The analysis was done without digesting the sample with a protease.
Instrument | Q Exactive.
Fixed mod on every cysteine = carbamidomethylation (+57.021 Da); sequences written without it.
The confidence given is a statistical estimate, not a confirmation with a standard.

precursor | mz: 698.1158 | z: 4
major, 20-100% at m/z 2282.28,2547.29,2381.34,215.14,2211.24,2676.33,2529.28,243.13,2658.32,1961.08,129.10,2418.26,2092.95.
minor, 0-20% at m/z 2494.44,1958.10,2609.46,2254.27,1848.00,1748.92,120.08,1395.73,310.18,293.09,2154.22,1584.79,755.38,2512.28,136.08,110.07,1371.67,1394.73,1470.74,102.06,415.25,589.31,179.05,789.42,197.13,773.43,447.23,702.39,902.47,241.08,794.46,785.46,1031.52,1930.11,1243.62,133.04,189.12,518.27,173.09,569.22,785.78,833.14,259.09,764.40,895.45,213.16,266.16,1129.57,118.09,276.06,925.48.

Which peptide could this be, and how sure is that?
1. LEEEDNVLVLKKSNFEEALAAHKY	confident

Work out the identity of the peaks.
102.06 [imm(E)], 110.07 [imm(H)], 120.08 [imm(F)], 136.08 [imm(Y)], 213.16 [VL internal], 215.14 [a2], 241.08 [EE-H2O internal], 243.13 [b2], 259.09 [EE internal], 266.16 [HK internal], 310.18 [y2], 447.23 [y3], 518.27 [y4], 589.31 [y5], 702.39 [y6], 773.43 [y7], 902.47 [y8], 1031.52 [y9], 1748.92 [y15], 1848.00 [y16], 1961.08 [y17], 2418.26 [y21], 2529.28 [y22-H2O], 2547.29 [y22], 2658.32 [y23-H2O], 2676.33 [y23]

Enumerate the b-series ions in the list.
b2.

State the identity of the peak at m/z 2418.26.
You are looking at y21 at m/z 2418.26, which corresponds to the last 21 residues (EDNVLVLKKSNFEEALAAHKY), charge 1+.

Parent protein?
Protein disulfide-isomerase (P4hb, P09103), residues 22 to 45.

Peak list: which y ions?
y2, y3, y4, y5, y6, y7, y8, y9, y15, y16, y17, y21, y22 and y23.